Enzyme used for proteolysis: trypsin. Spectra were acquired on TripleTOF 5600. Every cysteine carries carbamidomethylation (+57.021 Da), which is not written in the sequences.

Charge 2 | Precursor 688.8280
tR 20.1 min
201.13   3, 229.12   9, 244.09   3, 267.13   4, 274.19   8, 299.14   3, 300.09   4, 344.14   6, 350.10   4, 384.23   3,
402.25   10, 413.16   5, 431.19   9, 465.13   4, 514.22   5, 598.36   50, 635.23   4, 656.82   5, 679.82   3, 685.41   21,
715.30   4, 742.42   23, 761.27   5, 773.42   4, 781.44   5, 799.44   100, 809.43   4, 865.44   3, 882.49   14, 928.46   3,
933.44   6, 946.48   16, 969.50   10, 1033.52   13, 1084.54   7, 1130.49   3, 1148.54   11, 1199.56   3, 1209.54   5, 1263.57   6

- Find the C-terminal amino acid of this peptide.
  It is arginine (R).

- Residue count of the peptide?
  Residues: 13.

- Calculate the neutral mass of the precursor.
  That works out to 1375.641 Da: (m/z − 1.00728) × 2.

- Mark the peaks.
  m/z 274.19: y(2) +VR
m/z 402.25: y(3) +Q
m/z 598.36: y(5) +PV
m/z 685.41: y(6) +S
m/z 742.42: y(7) +G
m/z 799.44: y(8) +G
m/z 946.48: y(9) +M(ox)
m/z 1033.52: y(10) +S
m/z 1148.54: y(11) +D
m/z 1263.57: y(12) +D
m/z 229.12: b(2) +LD
m/z 344.14: b(3) +D
m/z 431.19: b(4) +S
m/z 635.23: b(6) +M(ox)G
m/z 781.44: y(8)-18
m/z 882.49: y(9)-64
m/z 928.46: y(9)-18
m/z 1084.54: y(11)-64
m/z 413.16: b(4)-18
m/z 514.22: b(5)-64
m/z 761.27: b(8)-18
m/z 201.13: a(2)
m/z 679.82: prec-18^2+
m/z 299.14: int. GGSP
m/z 465.13: int. DDSM(ox)

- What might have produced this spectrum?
  LDDSM(ox)GGSPVQVR 99%

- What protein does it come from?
  Macrophage-capping protein (A0A8C1XWS7), residues 521 to 533; the same sequence is also encoded elsewhere (other genes: 31).

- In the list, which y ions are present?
  y2, y3, y5, y6, y7, y8, y9, y10, y11 and y12.

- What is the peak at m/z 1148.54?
  m/z 1148.54 is labelled y(11), which refers to the last 11 residues (DSMGGSPVQVR), charge 1+.

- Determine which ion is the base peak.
  The annotation at m/z 799.44 is y(8), which stands for the last 8 residues (GGSPVQVR), charge 1+.